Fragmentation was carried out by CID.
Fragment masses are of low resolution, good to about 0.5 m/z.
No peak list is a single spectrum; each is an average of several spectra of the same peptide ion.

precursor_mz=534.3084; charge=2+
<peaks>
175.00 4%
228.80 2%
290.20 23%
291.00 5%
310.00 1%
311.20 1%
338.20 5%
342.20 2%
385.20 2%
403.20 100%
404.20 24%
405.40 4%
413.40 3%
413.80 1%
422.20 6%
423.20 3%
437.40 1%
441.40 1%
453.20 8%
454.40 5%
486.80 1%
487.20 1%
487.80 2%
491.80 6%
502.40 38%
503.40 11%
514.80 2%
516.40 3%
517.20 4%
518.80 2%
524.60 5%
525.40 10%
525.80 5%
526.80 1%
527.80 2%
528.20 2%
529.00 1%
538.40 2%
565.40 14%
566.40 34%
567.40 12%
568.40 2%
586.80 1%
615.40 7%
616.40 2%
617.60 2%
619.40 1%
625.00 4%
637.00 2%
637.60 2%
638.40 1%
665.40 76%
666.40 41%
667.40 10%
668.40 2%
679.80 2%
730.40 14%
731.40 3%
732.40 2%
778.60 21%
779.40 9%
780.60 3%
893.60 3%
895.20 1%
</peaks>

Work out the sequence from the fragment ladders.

Neutral mass 1066.602 Da (precursor m/z 534.3084, 2+).

y-ion series, C-terminus onward, starting at 19.018 (water plus a proton):
y1 175.00: +155.98 = R
y2 290.20: +115.20 = D
y3 403.20: +113.00 = L/I
y4 502.40: +99.20 = V
y5 615.40: +113.00 = L/I
y6 730.40: +115.00 = D
MH+ - last y ion: 337.21 = a gap of unknown composition

The b ladder begins at 1.007 (a proton) and is read from the N-terminus:
b(n) 338.20: +337.19 = a gap of unknown composition
b(n) 453.20: +115.00 = D
b(n) 566.40: +113.20 = L/I
b(n) 665.40: +99.00 = V
b(n) 778.60: +113.20 = L/I
b(n) 893.60: +115.00 = D
Beyond the last b ion, up to the whole peptide (MH+, less water): 156.00 = R

Sequence with mass gaps: [337.19]DLVLDR. Leu and Ile weigh the same, so both are written L.

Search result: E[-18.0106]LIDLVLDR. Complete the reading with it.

E[-18.0106]LI accounts for the 337.19 gap (calc. 337.200).
Calculated mass 1066.602 Da; observed 1066.602 Da.

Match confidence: 99%
Peak annotations: y1 = 175.00, y2 = 290.20, b3 = 338.20, y3-H2O = 385.20, y3 = 403.20, y3 M+1 = 404.20, b4 = 453.20, y4 = 502.40, y4 M+1 = 503.40, p-H2O²⁺ = 525.40, a5 = 538.40, b5 = 566.40, b5 M+1 = 567.40, y5 = 615.40, y5 M+1 = 616.40, b6 = 665.40, b6 M+1 = 666.40, y6 = 730.40, y6 M+1 = 731.40, b7 = 778.60, b7 M+1 = 779.40, b8 = 893.60